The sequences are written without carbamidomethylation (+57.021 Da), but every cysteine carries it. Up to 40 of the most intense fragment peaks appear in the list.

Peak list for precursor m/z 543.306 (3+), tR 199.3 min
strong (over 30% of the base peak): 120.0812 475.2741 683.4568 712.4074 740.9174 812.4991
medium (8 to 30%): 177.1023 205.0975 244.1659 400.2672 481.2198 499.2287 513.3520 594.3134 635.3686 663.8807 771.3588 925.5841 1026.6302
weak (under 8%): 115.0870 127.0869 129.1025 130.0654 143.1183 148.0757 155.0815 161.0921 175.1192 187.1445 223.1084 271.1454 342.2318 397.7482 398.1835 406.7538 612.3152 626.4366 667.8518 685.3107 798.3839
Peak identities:
m/z 120.0812: immonium F
m/z 127.0869: internal-GP-CO
m/z 129.1025: y1-H2O
m/z 155.0815: internal-GP
m/z 177.1023: a2
m/z 205.0975: b2
m/z 244.1659: y2
m/z 342.2318: y6++
m/z 397.7482: y7-H2O++
m/z 398.1835: b5-H2O
m/z 400.2672: y3
m/z 406.7538: y7++
m/z 475.2741: y13+++
m/z 499.2287: internal-PGGWT
m/z 513.3520: y4
m/z 612.3152: internal-PGGWTL
m/z 626.4366: y5
m/z 635.3686: y11++
m/z 663.8807: y12++
m/z 683.4568: y6
m/z 685.3107: b7-H2O
m/z 712.4074: y13++
m/z 740.9174: y14++
m/z 812.4991: y7
m/z 925.5841: y8
m/z 1026.6302: y9
Candidates:
- FGPGGWTLEGLLRPK (prob. 99%)
Matched intensity: 83% | Backbone bonds with an ion: 12 of 14 | Precursor neutral mass: 1626.896 Da

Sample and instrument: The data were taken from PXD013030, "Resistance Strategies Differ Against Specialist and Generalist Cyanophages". Experimental condition: organism: Synechococcus; treatment: cyanophage infection. The sample was digested using trypsin. Instrument: Q Exactive; fragmentation: HCD.